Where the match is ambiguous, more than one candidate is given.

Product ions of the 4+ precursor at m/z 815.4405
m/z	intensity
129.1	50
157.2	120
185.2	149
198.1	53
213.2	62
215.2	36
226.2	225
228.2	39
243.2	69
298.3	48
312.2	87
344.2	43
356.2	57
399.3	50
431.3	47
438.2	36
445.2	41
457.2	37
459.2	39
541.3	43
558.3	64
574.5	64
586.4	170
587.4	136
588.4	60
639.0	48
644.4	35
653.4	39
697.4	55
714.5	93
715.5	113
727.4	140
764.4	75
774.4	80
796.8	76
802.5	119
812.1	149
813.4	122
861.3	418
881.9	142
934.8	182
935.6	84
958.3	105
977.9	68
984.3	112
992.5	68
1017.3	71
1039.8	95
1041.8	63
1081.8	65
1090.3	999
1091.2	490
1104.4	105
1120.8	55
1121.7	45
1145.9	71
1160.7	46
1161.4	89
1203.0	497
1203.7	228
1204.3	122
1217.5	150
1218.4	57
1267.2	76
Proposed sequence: ALLTTNQLPQPDVFPLFKDKGGPEFSSALK
Reliability: fairly confident
Molecular formula: C151H236N36O44
Matched intensity: 50%
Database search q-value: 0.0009
Fragment ions: y1-H2O = 129.1, a2 = 157.2, b2 = 185.2, y2-NH3 = 243.2, b3 = 298.3, b4 = 399.3, a6 = 586.4, a7 = 714.5, y20 3+ = 727.4, y22 3+ = 802.5, y16 2+ = 861.3, y17 2+ = 934.8, y18 2+ = 984.3, y10 = 992.5, y19 2+ = 1041.8, y20 2+ = 1090.3, y11 = 1120.8, y11 isotope = 1121.7, b11-NH3 = 1160.7, y22 2+ = 1203.0, y12-H2O = 1217.5, y12-H2O isotope = 1218.4

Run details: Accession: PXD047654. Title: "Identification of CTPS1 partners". The specimen is from Homo sapiens. Conditions of this sample: strain: HEK293T; material: cells; extract: GFP-Trap immunoprecipitate, on-bead tryptic digest. Proteins were subjected to digestion with trypsin. Instrument used: Orbitrap Fusion. Fragmentation used: HCD. MS2 resolution: low (0.5 m/z tolerance).